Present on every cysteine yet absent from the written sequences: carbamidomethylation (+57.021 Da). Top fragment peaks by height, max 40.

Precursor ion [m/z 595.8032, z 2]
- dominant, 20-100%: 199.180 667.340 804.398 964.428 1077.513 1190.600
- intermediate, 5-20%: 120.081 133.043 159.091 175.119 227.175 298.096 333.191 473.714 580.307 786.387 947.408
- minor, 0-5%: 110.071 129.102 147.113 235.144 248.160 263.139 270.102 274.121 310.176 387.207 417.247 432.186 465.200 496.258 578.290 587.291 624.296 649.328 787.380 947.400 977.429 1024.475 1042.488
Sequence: IICHSYLER
Conf.: near certain, 99%
PTMs: only the fixed ones
Formula: C52H83N15O15S
Theoretical neutral mass: 1189.5914 Da
Precursor mass error: +0.4 ppm
Bonds covered: 7 of 8
Order not fixed by the main ion series: L7-E8
Marked peaks:
110.07	imm. H
133.04	imm. C(cam)
175.12	y1+
199.18	a2+
227.18	b2+
270.10	internal CH-CO
274.12	internal IC
298.10	internal CH
387.21	b3+
417.25	y3+
473.71	y7-H2O++
580.31	y4+
587.29	precursor-NH3++
649.33	y5-H2O+
667.34	y5+
786.39	y6-H2O+
804.40	y6+
947.40	y7-NH3+
964.43	y7+
1077.51	y8+
1190.60	precursor+

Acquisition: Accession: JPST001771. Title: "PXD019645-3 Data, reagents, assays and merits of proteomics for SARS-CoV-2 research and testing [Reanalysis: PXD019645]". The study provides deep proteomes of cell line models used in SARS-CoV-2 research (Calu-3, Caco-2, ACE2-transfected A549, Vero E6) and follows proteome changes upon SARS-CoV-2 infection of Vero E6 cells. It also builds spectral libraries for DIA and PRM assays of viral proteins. Sample details: material: cells. The digesting enzyme was trypsin. The mass spectrometer was Orbitrap Fusion Lumos.